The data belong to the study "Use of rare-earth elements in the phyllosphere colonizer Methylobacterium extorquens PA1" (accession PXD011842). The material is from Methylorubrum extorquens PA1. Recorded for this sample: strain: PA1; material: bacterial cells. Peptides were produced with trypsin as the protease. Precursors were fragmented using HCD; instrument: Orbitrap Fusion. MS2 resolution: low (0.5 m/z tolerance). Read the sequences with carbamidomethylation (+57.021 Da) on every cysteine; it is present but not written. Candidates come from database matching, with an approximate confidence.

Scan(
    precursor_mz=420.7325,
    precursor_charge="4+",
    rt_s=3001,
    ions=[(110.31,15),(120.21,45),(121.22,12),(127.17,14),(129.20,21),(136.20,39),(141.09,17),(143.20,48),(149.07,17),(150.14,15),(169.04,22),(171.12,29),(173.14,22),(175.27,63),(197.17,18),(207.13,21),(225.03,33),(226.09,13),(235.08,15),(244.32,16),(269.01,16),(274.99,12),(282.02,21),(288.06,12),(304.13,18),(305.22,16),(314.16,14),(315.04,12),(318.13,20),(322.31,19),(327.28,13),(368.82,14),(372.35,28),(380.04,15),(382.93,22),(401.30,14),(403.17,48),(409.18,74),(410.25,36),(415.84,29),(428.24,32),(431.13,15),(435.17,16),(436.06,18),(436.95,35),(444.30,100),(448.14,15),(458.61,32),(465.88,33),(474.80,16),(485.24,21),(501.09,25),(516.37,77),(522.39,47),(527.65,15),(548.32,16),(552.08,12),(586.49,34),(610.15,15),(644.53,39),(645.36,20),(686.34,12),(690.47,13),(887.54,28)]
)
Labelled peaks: 175.27: y(1) +R, 304.13: y(2) +E, 403.17: y(3) +V, 516.37: y(4) +L, 644.53: y(5) +K, 415.84: y(7) 2+ +AD, 887.54: y(8) +G, 444.30: y(8) 2+, 501.09: y(9) 2+ +I, 436.95: y(12) 3+ +HGL, 465.88: y(13) 3+ +S, 522.39: y(15) 3+ +GL, 173.14: b(2) +DG, 645.36: y(5) 13C
Hits: {"DGLSHGLIGADKLVER": "99%"}
Elemental formula: C72H122N22O24
Share of listed intensity explained: 36%
Bond coverage: 12 of 15
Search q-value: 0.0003
Source protein: AAA family ATPase (BK022_25180, A0A1S1P0Q3)
Residues: 24-39